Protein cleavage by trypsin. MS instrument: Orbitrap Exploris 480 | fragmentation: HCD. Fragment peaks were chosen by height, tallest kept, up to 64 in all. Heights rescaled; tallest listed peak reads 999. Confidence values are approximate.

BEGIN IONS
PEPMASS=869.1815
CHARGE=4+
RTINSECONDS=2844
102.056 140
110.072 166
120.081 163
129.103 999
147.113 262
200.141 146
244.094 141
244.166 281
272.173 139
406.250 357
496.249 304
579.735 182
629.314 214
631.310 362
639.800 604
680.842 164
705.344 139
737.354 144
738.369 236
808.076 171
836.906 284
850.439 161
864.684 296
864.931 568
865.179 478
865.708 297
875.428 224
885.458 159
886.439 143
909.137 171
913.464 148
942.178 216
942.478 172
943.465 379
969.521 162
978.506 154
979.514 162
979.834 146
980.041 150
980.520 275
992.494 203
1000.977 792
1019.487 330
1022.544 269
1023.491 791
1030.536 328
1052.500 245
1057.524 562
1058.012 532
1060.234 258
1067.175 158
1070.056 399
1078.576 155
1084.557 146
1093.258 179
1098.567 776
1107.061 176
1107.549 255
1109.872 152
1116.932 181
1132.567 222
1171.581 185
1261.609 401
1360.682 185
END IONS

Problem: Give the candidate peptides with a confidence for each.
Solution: GGEDEVRYLLEVLDNVTRHPESDLSEDMKK, 99%

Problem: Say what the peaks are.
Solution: 147.113 y(1) | 406.250 y(3) | 737.354 y(6) | 850.439 y(7) | 1052.500 y(9) | 639.800 y(11)++ | 836.906 y(14)++ | 886.439 y(15)++ | 943.465 y(16)++ | 629.314 y(16)+++ | 1000.977 y(17)++ | 1057.524 y(18)++ | 705.344 y(18)+++ | 1107.061 y(19)++ | 738.369 y(19)+++ | 1171.581 y(20)++ | 244.094 b(3) | 1019.487 b(9) | 1132.567 b(10) | 1261.609 b(11) | 631.310 b(11)++ | 1360.682 b(12) | 680.842 b(12)++ | 1098.567 b(19)++ | 808.076 b(21)+++ | 875.428 b(23)+++ | 1023.491 b(27)+++ | 1067.175 b(28)+++ | 1109.872 b(29)+++ | 129.103 y(1)-H2O | 864.684 p-H2O++++ | 864.931 p-NH3++++ | 102.056 imm. E | 110.072 imm. H | 865.179 p-NH3++++ isotope

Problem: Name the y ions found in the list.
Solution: y1, y3, y6, y7, y9, y11, y14, y15, y16, y17, y18, y19 and y20.

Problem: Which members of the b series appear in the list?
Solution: b3, b9, b10, b11, b12, b19, b21, b23, b27, b28 and b29.

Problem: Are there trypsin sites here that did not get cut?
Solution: Missed sites: 3, after R7, R18 and K29.